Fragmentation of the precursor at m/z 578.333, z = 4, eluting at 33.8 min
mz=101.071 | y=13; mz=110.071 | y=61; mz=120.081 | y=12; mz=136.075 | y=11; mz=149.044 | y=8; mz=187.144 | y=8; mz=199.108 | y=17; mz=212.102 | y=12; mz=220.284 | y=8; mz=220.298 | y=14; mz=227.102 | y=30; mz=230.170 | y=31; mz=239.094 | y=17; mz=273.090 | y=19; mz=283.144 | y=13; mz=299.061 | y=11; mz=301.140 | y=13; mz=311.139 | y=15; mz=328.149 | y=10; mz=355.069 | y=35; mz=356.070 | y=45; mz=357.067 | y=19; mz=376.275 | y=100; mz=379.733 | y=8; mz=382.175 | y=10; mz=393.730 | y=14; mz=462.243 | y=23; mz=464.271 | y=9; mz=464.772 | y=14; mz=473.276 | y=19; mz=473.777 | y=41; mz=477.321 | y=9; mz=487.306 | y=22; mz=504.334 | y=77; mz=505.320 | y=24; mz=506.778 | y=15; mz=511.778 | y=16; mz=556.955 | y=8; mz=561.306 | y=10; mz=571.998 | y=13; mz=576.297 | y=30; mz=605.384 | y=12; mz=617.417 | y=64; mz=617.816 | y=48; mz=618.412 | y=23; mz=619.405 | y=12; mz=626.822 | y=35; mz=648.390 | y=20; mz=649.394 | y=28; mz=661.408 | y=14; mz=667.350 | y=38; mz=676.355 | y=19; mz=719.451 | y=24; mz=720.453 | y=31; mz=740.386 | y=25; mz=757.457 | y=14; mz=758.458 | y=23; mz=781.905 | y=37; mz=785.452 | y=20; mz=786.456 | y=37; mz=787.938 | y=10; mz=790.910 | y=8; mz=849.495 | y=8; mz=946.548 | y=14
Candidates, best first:
* [TMT6plex]-TTEPQHVETVQTILQK[TMT6plex] | 0.99
Formula: C96[13C]8H174N24[15N]2O32
Calculated mass: 2309.2997 Da
Share of listed intensity explained: 49%
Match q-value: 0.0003
Source protein: Methionine--tRNA ligase (metG, A0ABX6NAD1)
Protein's organism: Oceanidesulfovibrio marinus
Order not fixed by the main ion series: T1-E3, P4-H6
Marked peaks:
imm Q 101.071
imm H 110.071
int. EP-CO 199.108
int. EP 227.102
cleaved tag 230.170
int. TEP 328.149
y1 376.275
b6^2 462.243
y2-NH3 487.306
y2 504.334
b7^2 511.778
b3 561.306
b8^2 576.297
y3 617.417
b9-H2O^2 617.816
b9^2 626.822
b10-H2O^2 667.350
b10^2 676.355
b11^2 740.386
b12-H2O^2 781.905
b12^2 790.910

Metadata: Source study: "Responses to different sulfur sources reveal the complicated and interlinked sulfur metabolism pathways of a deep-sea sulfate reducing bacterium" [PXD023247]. Organism of origin: Oceanidesulfovibrio marinus. Sample details: run type: fraction series; strain: CS1; material: cells. The protease used was trypsin. The measurements used Q Exactive Plus as the mass spectrometer and HCD for fragmentation.